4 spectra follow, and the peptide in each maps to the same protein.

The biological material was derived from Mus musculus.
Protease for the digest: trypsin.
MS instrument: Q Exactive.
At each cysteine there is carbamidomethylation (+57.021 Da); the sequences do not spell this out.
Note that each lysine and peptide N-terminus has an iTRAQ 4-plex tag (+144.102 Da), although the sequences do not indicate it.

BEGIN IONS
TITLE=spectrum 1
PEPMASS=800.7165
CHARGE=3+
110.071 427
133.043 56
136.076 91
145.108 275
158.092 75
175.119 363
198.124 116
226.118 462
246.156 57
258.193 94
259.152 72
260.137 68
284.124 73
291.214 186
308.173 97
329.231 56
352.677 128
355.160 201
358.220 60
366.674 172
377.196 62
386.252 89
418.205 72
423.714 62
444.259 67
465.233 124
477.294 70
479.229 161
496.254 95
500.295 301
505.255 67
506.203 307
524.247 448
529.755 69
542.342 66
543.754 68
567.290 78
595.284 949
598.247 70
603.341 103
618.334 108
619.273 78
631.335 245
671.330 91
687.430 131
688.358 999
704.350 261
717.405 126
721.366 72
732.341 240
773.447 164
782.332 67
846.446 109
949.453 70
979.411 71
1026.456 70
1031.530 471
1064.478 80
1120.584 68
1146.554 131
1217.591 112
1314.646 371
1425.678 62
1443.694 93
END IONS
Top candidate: YSEAHPQEPADGQEVLQAMR (99%)
Fragment annotation: 175.119 y_1; 377.196 y_3; 505.255 y_4; 618.334 y_5; 717.405 y_6; 846.446 y_7; 1031.530 y_9; 1146.554 y_10; 1217.591 y_11; 1314.646 y_12; 1443.694 y_13; 308.173 b_1; 524.247 b_3; 595.284 b_4; 732.341 b_5; 366.674 b_5 2+; 479.229 b_7 2+; 543.754 b_8 2+; 158.092 y_1-NH3; 1425.678 y_13-H2O; 496.254 a_3; 567.290 a_4; 704.350 a_5; 198.124 PQ-CO internal; 226.118 PQ internal; 284.124 PAD internal; 355.160 PQE internal; 598.247 PADGQE internal; 110.071 Imm-H; 136.076 Imm-Y; 145.108 cleaved tag

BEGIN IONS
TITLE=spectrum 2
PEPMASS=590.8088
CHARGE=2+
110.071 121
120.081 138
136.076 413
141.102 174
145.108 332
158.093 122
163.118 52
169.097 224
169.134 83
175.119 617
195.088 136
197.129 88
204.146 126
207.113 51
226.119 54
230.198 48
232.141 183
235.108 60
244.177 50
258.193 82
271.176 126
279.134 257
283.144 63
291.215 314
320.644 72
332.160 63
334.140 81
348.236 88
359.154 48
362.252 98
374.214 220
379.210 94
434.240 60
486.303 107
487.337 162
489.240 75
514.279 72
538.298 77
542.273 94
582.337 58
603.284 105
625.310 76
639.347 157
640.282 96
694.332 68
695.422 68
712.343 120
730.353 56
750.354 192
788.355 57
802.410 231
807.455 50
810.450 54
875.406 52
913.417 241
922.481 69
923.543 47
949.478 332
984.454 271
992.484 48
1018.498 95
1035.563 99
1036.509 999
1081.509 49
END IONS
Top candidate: SFYTSYLR (99%)
Fragment annotation: 175.119 y_1; 538.298 y_4; 639.347 y_5; 802.410 y_6; 949.478 y_7; 232.141 b_1; 379.210 b_2; 542.273 b_3; 730.353 b_5; 158.093 y_1-NH3; 271.176 y_2-NH3; 434.240 y_3-NH3; 625.310 b_4-H2O; 712.343 b_5-H2O; 875.406 b_6-H2O; 204.146 a_1; 514.279 a_3; 120.081 Imm-F; 136.076 Imm-Y; 145.108 cleaved tag

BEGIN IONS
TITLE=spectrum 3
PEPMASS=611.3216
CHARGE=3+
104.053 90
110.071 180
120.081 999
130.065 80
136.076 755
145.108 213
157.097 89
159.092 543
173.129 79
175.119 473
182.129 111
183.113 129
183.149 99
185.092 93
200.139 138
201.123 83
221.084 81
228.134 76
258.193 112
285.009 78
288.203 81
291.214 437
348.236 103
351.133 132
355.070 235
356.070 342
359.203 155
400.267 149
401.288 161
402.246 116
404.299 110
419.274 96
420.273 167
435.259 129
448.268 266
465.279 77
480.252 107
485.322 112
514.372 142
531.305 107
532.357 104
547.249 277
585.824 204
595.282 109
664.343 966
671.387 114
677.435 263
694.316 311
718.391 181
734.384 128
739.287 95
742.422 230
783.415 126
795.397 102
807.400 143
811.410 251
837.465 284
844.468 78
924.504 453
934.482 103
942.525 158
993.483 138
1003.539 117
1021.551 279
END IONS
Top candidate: FGVTDFPSCYLLLR (99%)
Fragment annotation: 175.119 y_1; 288.203 y_2; 401.288 y_3; 514.372 y_4; 677.435 y_5; 837.465 y_6; 924.504 y_7; 1021.551 y_8; 448.268 b_3; 664.343 b_5; 811.410 b_6; 1003.539 y_8-H2O; 531.305 b_4-H2O; 420.273 a_3; 783.415 a_6; 157.097 GV internal; 173.129 VT-CO internal; 183.113 VT-H2O internal; 185.092 PS internal; 201.123 VT internal; 120.081 Imm-F; 136.076 Imm-Y; 145.108 cleaved tag

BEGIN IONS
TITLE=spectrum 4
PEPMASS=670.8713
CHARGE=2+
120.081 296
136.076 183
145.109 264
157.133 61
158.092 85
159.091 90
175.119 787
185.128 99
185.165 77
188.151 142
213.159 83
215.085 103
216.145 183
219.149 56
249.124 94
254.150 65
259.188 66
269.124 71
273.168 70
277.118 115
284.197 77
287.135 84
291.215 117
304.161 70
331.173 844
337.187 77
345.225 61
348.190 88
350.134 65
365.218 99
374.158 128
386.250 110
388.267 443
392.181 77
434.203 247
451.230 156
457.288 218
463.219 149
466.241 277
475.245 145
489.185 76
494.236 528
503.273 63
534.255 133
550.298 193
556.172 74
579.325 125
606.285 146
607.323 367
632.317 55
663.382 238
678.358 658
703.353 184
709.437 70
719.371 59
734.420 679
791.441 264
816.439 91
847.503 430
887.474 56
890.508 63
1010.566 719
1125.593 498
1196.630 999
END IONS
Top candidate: ADYLALVFER (99%)
Fragment annotation: 175.119 y_1; 304.161 y_2; 451.230 y_3; 550.298 y_4; 663.382 y_5; 734.420 y_6; 847.503 y_7; 1010.566 y_8; 1125.593 y_9; 216.145 b_1; 331.173 b_2; 494.236 b_3; 607.323 b_4; 678.358 b_5; 791.441 b_6; 890.508 b_7; 158.092 y_1-NH3; 287.135 y_2-NH3; 434.203 y_3-NH3; 188.151 a_1; 466.241 a_3; 579.325 a_4; 157.133 LA-CO internal; 185.128 LA internal; 185.165 LV-CO internal; 213.159 LV internal; 249.124 FE-CO internal; 277.118 FE internal; 284.197 ALV internal; 348.190 YLA internal; 392.181 DYL internal; 463.219 DYLA internal; 120.081 Imm-F; 136.076 Imm-Y; 145.109 cleaved tag

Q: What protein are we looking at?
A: Sulfhydryl oxidase 1 (Qsox1, Q8BND5).

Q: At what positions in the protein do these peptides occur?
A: ADYLALVFER (188-197), FGVTDFPSCYLLLR (232-245), SFYTSYLR (260-267), YSEAHPQEPADGQEVLQAMR (424-443).

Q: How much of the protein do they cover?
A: The covered part amounts to 52 of 748 residues (7%).